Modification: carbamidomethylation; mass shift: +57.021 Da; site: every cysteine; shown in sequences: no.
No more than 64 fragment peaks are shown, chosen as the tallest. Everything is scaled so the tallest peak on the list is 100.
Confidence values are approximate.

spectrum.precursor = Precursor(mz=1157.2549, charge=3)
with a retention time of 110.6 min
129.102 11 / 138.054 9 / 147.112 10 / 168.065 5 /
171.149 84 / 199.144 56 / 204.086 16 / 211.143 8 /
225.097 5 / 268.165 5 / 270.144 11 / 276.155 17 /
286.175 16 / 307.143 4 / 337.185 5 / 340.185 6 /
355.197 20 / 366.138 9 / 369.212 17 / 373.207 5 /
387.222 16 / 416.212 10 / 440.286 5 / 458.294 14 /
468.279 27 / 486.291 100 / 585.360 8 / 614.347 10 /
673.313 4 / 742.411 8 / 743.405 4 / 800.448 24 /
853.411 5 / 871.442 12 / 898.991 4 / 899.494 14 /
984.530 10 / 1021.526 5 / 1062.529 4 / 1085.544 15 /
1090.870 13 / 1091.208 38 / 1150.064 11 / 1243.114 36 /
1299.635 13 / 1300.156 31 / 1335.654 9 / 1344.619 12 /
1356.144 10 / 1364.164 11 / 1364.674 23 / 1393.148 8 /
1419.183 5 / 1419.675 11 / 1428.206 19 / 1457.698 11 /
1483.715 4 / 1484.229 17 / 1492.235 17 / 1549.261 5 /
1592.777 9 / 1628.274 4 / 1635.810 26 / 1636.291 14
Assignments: 147.112 (y1 +K), 276.155 (y2 +E), 585.360 (y5 +VPL), 800.448 (y7 +SQ), 898.991 (y15++), 1085.544 (y18++ +EED), 1150.064 (y19++ +E), 1243.114 (y20++ +W), 1364.164 (y22++ +EI), 1428.206 (y23++ +Q), 1635.810 (y27++), 1090.870 (y27+++), 199.144 (b2 +VV), 286.175 (b3 +S), 373.207 (b4 +S), 486.291 (b5 +L), 614.347 (b6 +Q), 742.411 (b7 +Q), 871.442 (b8 +E), 984.530 (b9 +I), 1299.635 (b11 +WE), 1492.235 (b25++), 129.102 (y1-H2O), 1419.183 (y23-H2O++), 1419.675 (y23-NH3++), 268.165 (b3-H2O), 355.197 (b4-H2O), 468.279 (b5-H2O), 1483.715 (b25-NH3++), 171.149 (a2), 458.294 (a5), 211.143 (int. PL), 340.185 (int. PLE), 387.222 (int. VSSL), 416.212 (int. SSLQ), 899.494 (y15++ M+1), 1091.208 (y27+++ M+1), 1364.674 (y22++ M+1), 1484.229 (b25-NH3++ M+1)
Proposed peptides:
  VVSSLQQEIWEEEDLNRKEIQDSQVPLEK selected as M+1, probability 90%
Chemical formula: C150H242N40O54; Cleavages seen: 16 of 28; Species: Homo sapiens

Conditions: Organism of origin: Homo sapiens. Recorded for this sample: method: strong cation exchange fractionation; extract: strong cation exchange peptide fraction; fraction: SCX fraction 5. Proteins were cut into peptides with trypsin. Fragmentation | HCD.